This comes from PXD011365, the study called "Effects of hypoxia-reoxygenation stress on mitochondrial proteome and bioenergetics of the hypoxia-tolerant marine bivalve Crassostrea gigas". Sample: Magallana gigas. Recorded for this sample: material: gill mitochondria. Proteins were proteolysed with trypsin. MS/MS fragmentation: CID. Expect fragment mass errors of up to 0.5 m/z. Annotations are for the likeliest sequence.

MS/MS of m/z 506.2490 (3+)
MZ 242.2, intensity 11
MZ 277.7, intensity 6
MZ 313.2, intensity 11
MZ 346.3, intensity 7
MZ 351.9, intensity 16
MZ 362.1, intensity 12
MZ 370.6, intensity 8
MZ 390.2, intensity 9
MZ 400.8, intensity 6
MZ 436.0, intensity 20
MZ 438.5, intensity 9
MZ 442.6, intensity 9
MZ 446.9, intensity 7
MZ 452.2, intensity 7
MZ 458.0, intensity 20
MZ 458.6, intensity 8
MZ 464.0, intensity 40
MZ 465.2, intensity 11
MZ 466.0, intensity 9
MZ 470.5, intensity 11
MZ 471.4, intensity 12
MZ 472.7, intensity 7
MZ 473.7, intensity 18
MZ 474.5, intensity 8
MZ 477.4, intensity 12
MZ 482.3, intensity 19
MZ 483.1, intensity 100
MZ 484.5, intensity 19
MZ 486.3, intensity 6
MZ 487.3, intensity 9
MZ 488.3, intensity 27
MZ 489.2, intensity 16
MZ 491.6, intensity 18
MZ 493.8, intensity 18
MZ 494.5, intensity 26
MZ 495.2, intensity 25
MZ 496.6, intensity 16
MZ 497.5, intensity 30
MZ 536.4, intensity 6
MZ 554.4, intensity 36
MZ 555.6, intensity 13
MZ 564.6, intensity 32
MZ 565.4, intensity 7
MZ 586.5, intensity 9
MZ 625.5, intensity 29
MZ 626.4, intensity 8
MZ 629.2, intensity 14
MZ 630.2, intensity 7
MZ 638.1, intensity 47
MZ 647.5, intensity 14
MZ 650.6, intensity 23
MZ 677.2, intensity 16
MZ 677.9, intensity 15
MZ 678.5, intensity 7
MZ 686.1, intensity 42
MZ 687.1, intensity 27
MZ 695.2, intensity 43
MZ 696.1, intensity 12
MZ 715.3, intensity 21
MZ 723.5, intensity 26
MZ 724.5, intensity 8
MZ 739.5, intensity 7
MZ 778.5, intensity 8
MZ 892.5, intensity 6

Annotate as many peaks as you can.
346.3 y3 +QAK, 554.4 y5 +AH, 277.7 y5++, 625.5 y6 +A, 739.5 y7 +N, 370.6 y7++, 436.0 y8++ +M, 564.6 y10++ +KE, 638.1 y11++ +F, 695.2 y12++ +N, 464.0 y12+++, 723.5 y13++ +G, 390.2 b4, 647.5 b6 +KE, 778.5 b7 +M, 892.5 b8 +N, 446.9 b8++, 482.3 b9++ +A, 586.5 b11++ +AH, 650.6 b12++ +Q, 686.1 b13++ +A, 536.4 y5-H2O, 555.6 y5 isotope, 626.4 y6 isotope

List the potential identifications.
* AGNFKEMNAAHQAK, 99%

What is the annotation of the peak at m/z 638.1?
The peak at m/z 638.1 is assigned to y11++, which represents the last 11 residues (FKEMNAAHQAK), charge 2+.